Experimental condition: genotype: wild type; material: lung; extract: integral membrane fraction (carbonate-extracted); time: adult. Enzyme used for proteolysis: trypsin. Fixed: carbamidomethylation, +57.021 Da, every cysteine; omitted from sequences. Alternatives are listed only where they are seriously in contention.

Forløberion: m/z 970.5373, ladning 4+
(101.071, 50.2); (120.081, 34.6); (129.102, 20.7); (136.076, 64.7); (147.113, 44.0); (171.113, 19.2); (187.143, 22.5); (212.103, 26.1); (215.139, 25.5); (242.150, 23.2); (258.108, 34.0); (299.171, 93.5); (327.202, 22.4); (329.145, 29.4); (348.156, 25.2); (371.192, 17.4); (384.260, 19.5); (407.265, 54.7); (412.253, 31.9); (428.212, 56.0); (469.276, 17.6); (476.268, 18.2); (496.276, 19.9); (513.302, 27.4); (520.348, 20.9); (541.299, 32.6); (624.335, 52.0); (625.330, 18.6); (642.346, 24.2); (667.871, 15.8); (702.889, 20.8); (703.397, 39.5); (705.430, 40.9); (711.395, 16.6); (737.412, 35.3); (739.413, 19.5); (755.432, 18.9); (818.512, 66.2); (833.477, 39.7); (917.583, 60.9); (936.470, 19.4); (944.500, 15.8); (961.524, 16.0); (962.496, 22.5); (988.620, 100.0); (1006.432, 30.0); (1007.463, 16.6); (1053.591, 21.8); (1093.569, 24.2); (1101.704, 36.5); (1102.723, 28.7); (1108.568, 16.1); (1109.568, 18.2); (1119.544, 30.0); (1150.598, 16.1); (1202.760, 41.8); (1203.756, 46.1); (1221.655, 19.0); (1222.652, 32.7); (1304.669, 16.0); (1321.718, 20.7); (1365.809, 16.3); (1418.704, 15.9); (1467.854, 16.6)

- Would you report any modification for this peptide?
  The answer is no.

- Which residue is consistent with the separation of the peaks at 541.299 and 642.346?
  The spacing of 101.047 matches threonine (T), whose residue mass is 101.048.

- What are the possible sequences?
  * VAQEITIGQLIPHLQGTDQEIQTYTIAVINALFLK, probability 0.99

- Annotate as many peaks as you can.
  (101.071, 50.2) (imm Q); (120.081, 34.6) (imm F); (129.102, 20.7) (y1-H2O); (136.076, 64.7) (imm Y); (147.113, 44.0) (y1); (171.113, 19.2) (b2); (187.143, 22.5) (int(IT-CO)); (212.103, 26.1) (unknown); (215.139, 25.5) (int(IT)); (242.150, 23.2) (int(QL)); (258.108, 34.0) (int(QE)); (299.171, 93.5) (b3); (327.202, 22.4) (int(VIN)); (329.145, 29.4) (int(AQE)); (348.156, 25.2) (unknown); (371.192, 17.4) (int(QEI)); (384.260, 19.5) (unknown); (407.265, 54.7) (y3); (412.253, 31.9) (int(IGQL)); (428.212, 56.0) (b4); (469.276, 17.6) (unknown); (476.268, 18.2) (unknown); (496.276, 19.9) (unknown); (513.302, 27.4) (a5); (520.348, 20.9) (y4); (541.299, 32.6) (b5); (624.335, 52.0) (b6-H2O); (625.330, 18.6) (unknown); (642.346, 24.2) (b6); (667.871, 15.8) (unknown); (702.889, 20.8) (unknown); (703.397, 39.5) (unknown); (705.430, 40.9) (y6); (711.395, 16.6) (unknown); (737.412, 35.3) (b7-H2O); (739.413, 19.5) (unknown); (755.432, 18.9) (b7); (818.512, 66.2) (y7); (833.477, 39.7) (unknown); (917.583, 60.9) (y8); (936.470, 19.4) (unknown); (944.500, 15.8) (unknown); (961.524, 16.0) (unknown); (962.496, 22.5) (unknown); (988.620, 100.0) (y9); (1006.432, 30.0) (unknown); (1007.463, 16.6) (unknown); (1053.591, 21.8) (b10); (1093.569, 24.2) (unknown); (1101.704, 36.5) (y10); (1102.723, 28.7) (unknown); (1108.568, 16.1) (unknown); (1109.568, 18.2) (unknown); (1119.544, 30.0) (unknown); (1150.598, 16.1) (unknown); (1202.760, 41.8) (y11); (1203.756, 46.1) (y11 isotope); (1221.655, 19.0) (unknown); (1222.652, 32.7) (unknown); (1304.669, 16.0) (unknown); (1321.718, 20.7) (unknown); (1365.809, 16.3) (y12); (1418.704, 15.9) (unknown); (1467.854, 16.6) (unknown)

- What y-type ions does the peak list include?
  y1, y3, y4, y6, y7, y8, y9, y10, y11 and y12.

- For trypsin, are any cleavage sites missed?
  Zero missed sites.